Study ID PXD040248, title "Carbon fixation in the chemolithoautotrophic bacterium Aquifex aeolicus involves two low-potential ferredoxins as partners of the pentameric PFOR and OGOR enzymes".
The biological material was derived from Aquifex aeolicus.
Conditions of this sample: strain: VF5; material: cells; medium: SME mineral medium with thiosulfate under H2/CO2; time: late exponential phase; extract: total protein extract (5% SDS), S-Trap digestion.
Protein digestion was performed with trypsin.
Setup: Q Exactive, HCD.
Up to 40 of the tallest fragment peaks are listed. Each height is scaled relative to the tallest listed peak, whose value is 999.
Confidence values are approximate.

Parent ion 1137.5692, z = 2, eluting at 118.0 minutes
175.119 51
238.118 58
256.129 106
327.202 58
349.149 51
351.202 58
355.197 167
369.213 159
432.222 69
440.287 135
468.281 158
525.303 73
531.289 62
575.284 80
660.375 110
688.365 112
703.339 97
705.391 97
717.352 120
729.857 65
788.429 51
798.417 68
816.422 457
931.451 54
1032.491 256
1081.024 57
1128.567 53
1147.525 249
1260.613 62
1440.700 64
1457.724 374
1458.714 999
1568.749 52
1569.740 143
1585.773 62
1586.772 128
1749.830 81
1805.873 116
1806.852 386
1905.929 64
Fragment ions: 175.119 y1 | 238.118 internal PSA-18 | 256.129 internal PSA | 349.149 internal GYQ | 351.202 b4-18 | 355.197 internal PSAV | 369.213 b4 | 432.222 y3 | 440.287 a5 | 468.281 b5 | 525.303 b6 | 531.289 y4 | 575.284 internal PSAVGY | 660.375 a7 | 688.365 b7 | 717.352 y6 | 729.857 y13^2+ | 788.429 a8 | 798.417 b8-18 | 816.422 b8 | 931.451 y8 | 1032.491 y9 | 1081.024 y20^2+ | 1128.567 p-18^2+ | 1147.525 y10 | 1260.613 y11 | 1440.700 b14-18 | 1458.714 b14 | 1568.749 y14-18 | 1569.740 y14-17 | 1586.772 y14 | 1749.830 y15 | 1806.852 y16 | 1905.929 y17
Possible identities:
1. LPSAVGYQPTLN[Deamidated]TDVGEVQER - very strong
Mods: deamidation on N12
Chemical formula: C98H156N26O36
Cleavages seen: 15 of 20
Protein: ATP synthase subunit beta (atpD, O67828)
Species: Aquifex aeolicus
Precursor neutral mass: 2273.124 Da
Stretches of unproven order: P2-A4, P9-T10, G16-E17, Q19-E20